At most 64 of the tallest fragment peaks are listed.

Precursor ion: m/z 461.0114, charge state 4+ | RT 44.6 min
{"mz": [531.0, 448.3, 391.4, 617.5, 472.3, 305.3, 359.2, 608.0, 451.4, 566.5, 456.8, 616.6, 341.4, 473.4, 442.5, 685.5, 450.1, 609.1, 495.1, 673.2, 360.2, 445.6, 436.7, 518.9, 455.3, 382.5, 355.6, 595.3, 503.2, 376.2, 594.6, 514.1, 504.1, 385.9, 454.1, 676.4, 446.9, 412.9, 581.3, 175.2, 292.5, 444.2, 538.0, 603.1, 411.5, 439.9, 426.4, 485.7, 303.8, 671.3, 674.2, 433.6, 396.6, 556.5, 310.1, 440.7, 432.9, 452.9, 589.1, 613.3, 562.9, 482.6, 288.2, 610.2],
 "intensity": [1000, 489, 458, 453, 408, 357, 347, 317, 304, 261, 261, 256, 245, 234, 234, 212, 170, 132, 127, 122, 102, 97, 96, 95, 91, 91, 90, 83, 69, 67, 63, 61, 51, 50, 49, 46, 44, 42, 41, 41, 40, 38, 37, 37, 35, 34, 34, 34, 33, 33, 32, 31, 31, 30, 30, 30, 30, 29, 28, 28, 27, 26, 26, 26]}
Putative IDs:
* [TMT6plex]-RGYPLEDATHIALR (99%)
Mods: a TMT 6/10/11-plex tag on the N-terminus; Molecular formula: C79[13C]4H134N23[15N]O23; Monoisotopic mass: 1840.0158 Da; Matched intensity: 52%; Bonds covered: 7 of 13; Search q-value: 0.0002; From protein: Ganglioside-induced differentiation-associated protein 2 (Gdap2, Q9DBL2); Order not fixed by the main ion series: R1-D7
Interpreted peaks: y1 = 175.2, y2 = 288.2, y5^2 = 305.3, y6^2 = 355.6, y3 = 359.2, y3 isotope = 360.2, y7^2 = 391.4, y4-17 = 455.3, parent-18^4 = 456.8, y4 = 472.3, b11^3 = 495.1, b12^3 = 518.9, b7^2 = 531.0, b8^2 = 566.5, b9-18^2 = 608.0, b9^2 = 616.6, b10^2 = 685.5

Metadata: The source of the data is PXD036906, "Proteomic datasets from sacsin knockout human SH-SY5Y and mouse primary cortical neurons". The sample under study is from Mus musculus. The proteins underwent trypsin digestion. Fragmentation type: CID. Expect fragment mass errors of up to 0.5 m/z.